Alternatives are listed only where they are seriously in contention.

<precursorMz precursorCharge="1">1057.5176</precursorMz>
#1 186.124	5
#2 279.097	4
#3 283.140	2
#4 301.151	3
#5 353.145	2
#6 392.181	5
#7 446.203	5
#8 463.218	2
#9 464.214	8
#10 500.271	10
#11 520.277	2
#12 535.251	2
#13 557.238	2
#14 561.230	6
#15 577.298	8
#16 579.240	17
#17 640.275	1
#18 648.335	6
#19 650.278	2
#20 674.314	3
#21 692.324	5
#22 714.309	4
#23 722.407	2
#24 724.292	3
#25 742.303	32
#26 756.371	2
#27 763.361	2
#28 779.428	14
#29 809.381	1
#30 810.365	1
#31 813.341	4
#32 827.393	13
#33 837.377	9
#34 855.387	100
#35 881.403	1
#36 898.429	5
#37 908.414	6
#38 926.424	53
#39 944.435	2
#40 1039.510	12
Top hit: YDGKDYIAL
Est. probability: 50%
Not ruled out: YDGKDYLAL (50%)
The I/L forms fit the peaks equally well.
Identified fragments, taking the likeliest candidate:
mz,ion
855.387,b7
926.424,b8
742.303,b6
579.240,b5
779.428,y7
827.393,a7
1039.510,prec-H2O
837.377,b7-H2O
464.214,b4
561.230,b5-H2O
908.414,b8-H2O
392.181,internal-DYI
446.203,b4-H2O
186.124,internal-GK
898.429,a8
714.309,a6
279.097,b2
724.292,b6-H2O
301.151,internal-DGK
463.218,internal-DYIA
722.407,y6
520.277,internal-KDYI

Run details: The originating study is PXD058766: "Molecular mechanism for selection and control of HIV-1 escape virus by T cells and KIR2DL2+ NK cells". Species listed for the study: Homo sapiens and Human immunodeficiency virus 1. HLA class I-peptide complexes immunoprecipitated with W6/32 from infected cells, acid-eluted, RP-HPLC pre-fractionated into odd/even pools; nanoLC C18 60 min gradient, Q Exactive HF-X DDA, HCD. Experimental condition: strain: CD4.221-C*12:02; material: B lymphoblastoid cells; treatment: HIV-1 NL4-3 PolV472A infection; genotype: virus Pol V472A mutant; time: 3 days post infection; extract: HLA class I peptides (W6/32 immunoprecipitation); fraction: even fraction pool. Digestion enzyme: none used.